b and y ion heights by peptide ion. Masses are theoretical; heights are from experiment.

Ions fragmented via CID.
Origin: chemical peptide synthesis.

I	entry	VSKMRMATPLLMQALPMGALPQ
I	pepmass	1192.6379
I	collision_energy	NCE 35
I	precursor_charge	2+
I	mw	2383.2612
[357.2133, 3] y3;
[602.3443, 2] b5;
[713.3651, 25] y7;
[733.3848, 2] b6;
[779.9169, 1] b14 2+;
[804.4219, 6] b7;
[826.4492, 4] y8;
[836.4590, 5] b15 2+;
[884.9854, 2] b16 2+;
[897.4863, 1] y9;
[905.4695, 14] b8;
[950.5056, 3] b17 2+;
[970.0200, 2] y18 2+;
[979.0164, 5] b18 2+;
[1014.5349, 31] b19 2+;
[1025.5448, 3] y10;
[1035.5402, 3] y19 2+;
[1071.0769, 100] b20 2+;
[1099.5876, 3] y20 2+;
[1115.6063, 6] b10;
[1119.6033, 7] b21 2+;
[1143.1036, 6] y21 2+;
[1156.5853, 2] y11;
[1228.6904, 13] b11;
[1359.7310, 12] b12;
[1479.8062, 9] y14;
[1487.7896, 10] b13;
[1558.8267, 10] b14;
[1580.8539, 1] y15;
[1671.9106, 65] b15;
[1900.0039, 3] b17;
[1939.0326, 1] y18

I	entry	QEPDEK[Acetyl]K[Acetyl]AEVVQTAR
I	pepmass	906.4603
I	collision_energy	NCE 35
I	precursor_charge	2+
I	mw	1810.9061
[347.2037, 4] y3;
[470.1881, 1] b4;
[475.2623, 14] y4;
[574.3307, 19] y5;
[599.2308, 2] b5;
[607.3486, 2] y10 2+;
[673.3992, 13] y6;
[769.3363, 9] b6;
[777.9097, 100] y13 2+;
[802.4418, 15] y7;
[842.4310, 4] y14 2+;
[873.4789, 24] y8;
[939.4418, 3] b7;
[1010.4789, 3] b8;
[1043.5844, 17] y9;
[1139.5215, 3] b9;
[1213.6899, 7] y10;
[1238.5900, 5] b10;
[1337.6583, 4] b11;
[1342.7325, 3] y11;
[1465.7169, 2] b12;
[1554.8123, 7] y13

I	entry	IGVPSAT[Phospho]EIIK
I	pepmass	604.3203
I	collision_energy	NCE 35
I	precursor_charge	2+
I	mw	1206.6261
[260.1969, 2] y2;
[270.1812, 9] b3;
[367.2340, 1] b4;
[373.2809, 1] y3;
[421.2070, 15] y7 2+;
[469.7334, 100] y8 2+;
[502.3235, 5] y4;
[519.2676, 12] y9 2+;
[525.3031, 2] b6;
[547.7783, 3] y10 2+;
[683.3375, 1] y5;
[754.3746, 1] y6;
[841.4067, 6] y7;
[938.4594, 59] y8;
[948.4438, 2] b9;
[1061.5278, 3] b10;
[1094.5493, 1] y10

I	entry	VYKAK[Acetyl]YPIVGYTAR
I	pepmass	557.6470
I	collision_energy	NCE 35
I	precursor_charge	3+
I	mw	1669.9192
[246.1561, 1] y2;
[263.1390, 2] b2;
[316.6920, 1] b5 2+;
[333.6821, 13] y6 2+;
[347.2037, 4] y3;
[391.2340, 1] b3;
[398.2236, 6] b6 2+;
[438.7505, 24] y8 2+;
[446.7500, 14] b7 2+;
[503.2920, 100] b8 2+;
[510.2671, 15] y4;
[520.2822, 8] y9 2+;
[567.2885, 64] y5;
[581.3370, 11] b10 2+;
[632.3766, 8] b5;
[662.8687, 3] b11 2+;
[666.3569, 83] y6;
[704.9010, 6] y12 2+;
[713.3925, 2] b12 2+;
[779.4410, 4] y7;
[795.4399, 22] b6;
[876.4938, 5] y8;
[1005.5768, 12] b8

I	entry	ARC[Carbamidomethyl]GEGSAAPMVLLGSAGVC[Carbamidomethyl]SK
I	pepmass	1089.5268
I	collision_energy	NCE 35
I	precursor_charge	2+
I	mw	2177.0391
[394.1755, 15] y3;
[493.2439, 2] y4;
[545.7999, 1] y11 2+;
[550.2654, 16] y5;
[574.2402, 20] b5;
[594.2684, 4] b12 2+;
[611.3201, 4] y12 2+;
[621.3025, 16] y6;
[631.2617, 2] b6;
[650.8105, 2] b13 2+;
[695.3651, 4] y14 2+;
[707.3525, 2] b14 2+;
[708.3345, 14] y7;
[718.2937, 5] b7;
[730.8836, 2] y15 2+;
[735.8632, 7] b15 2+;
[765.3560, 62] y8;
[774.3997, 1] y16 2+;
[779.3793, 5] b16 2+;
[789.3308, 27] b8;
[802.9104, 2] y17 2+;
[814.8978, 4] b17 2+;
[843.4085, 7] b18 2+;
[860.3679, 100] b9;
[867.4317, 4] y18 2+;
[878.4400, 49] y9;
[892.9427, 6] b19 2+;
[895.9424, 11] y19 2+;
[957.4207, 11] b10;
[972.9581, 10] b20 2+;
[975.9577, 5] y20 2+;
[991.5241, 64] y10;
[1016.4741, 15] b21 2+;
[1054.0083, 15] y21 2+;
[1187.5295, 54] b12;
[1221.6329, 7] y12;
[1300.6136, 74] b13;
[1318.6858, 100] y13;
[1389.7229, 26] y14;
[1413.6978, 85] b14;
[1460.7600, 5] y15;
[1470.7192, 26] b15;
[1547.7920, 5] y16;
[1557.7512, 23] b16;
[1604.8135, 27] y17;
[1628.7883, 35] b17;
[1685.8098, 6] b18;
[1784.8782, 33] b19;
[1790.8776, 2] y19;
[1944.9088, 6] b20;
[1950.9082, 5] y20

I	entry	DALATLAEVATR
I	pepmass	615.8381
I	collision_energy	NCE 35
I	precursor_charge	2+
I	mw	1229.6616
[175.1190, 2] y1;
[187.0713, 3] b2;
[276.1666, 52] y2;
[300.1554, 19] b3;
[347.2037, 55] y3;
[371.1925, 18] b4;
[430.7455, 2] y8 2+;
[446.2722, 24] y4;
[466.2640, 3] y9 2+;
[472.2402, 19] b5;
[522.8060, 18] y10 2+;
[558.3246, 8] y11 2+;
[575.3148, 48] y5;
[585.3243, 48] b6;
[646.3519, 100] y6;
[656.3614, 31] b7;
[759.4359, 37] y7;
[785.4039, 19] b8;
[860.4836, 52] y8;
[884.4724, 29] b9;
[931.5208, 40] y9;
[955.5095, 71] b10;
[1044.6047, 3] y10;
[1056.5571, 13] b11

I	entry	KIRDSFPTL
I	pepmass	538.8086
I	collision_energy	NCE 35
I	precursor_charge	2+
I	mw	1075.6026
[233.1496, 6] y2;
[330.2024, 50] y3;
[374.2110, 2] b6 2+;
[398.2874, 3] b3;
[422.7374, 36] b7 2+;
[473.2613, 100] b8 2+;
[474.7611, 2] y8 2+;
[477.2708, 4] y4;
[513.3143, 22] b4;
[564.3028, 2] y5;
[600.3464, 4] b5;
[747.4148, 83] b6;
[835.4308, 7] y7;
[844.4676, 2] b7;
[945.5153, 3] b8;
[948.5149, 9] y8

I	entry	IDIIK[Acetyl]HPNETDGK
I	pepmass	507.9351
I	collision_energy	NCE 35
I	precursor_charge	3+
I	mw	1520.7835
[204.1343, 7] y2;
[229.1183, 11] b2;
[342.2024, 5] b3;
[380.6772, 4] y7 2+;
[449.2067, 6] y8 2+;
[455.2864, 2] b4;
[534.2595, 21] y9 2+;
[551.7982, 1] b9 2+;
[590.8015, 30] y10 2+;
[602.3220, 1] b10 2+;
[625.3920, 2] b5;
[647.3435, 100] y11 2+;
[659.8355, 14] b11 2+;
[704.8570, 51] y12 2+;
[760.3472, 3] y7;
[762.4509, 2] b6;
[897.4061, 2] y8

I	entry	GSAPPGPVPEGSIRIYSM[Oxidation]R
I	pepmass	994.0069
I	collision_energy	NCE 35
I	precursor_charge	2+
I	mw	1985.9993
[313.1506, 2] b4;
[409.1864, 2] y3;
[467.2249, 4] b6;
[549.7899, 5] y9 2+;
[572.2497, 4] y4;
[662.8375, 9] y11 2+;
[663.3461, 22] b8;
[685.3338, 4] y5;
[708.3857, 3] b15 2+;
[712.3718, 1] y12 2+;
[760.3988, 3] b9;
[760.8981, 8] y13 2+;
[789.9174, 10] b16 2+;
[833.4334, 1] b17 2+;
[837.9352, 6] y15 2+;
[841.4349, 6] y6;
[886.4616, 100] y16 2+;
[889.4414, 71] b10;
[906.9511, 7] b18 2+;
[921.9802, 18] y17 2+;
[946.4629, 3] b11;
[954.5189, 39] y7;
[965.4962, 10] y18 2+;
[1033.4949, 6] b12;
[1098.5724, 71] y9;
[1146.5790, 2] b13;
[1302.6801, 12] b14;
[1324.6678, 6] y11;
[1415.7642, 5] b15;
[1520.7889, 2] y13;
[1578.8275, 12] b16;
[1665.8595, 1] b17;
[1674.8632, 3] y15;
[1812.8949, 9] b18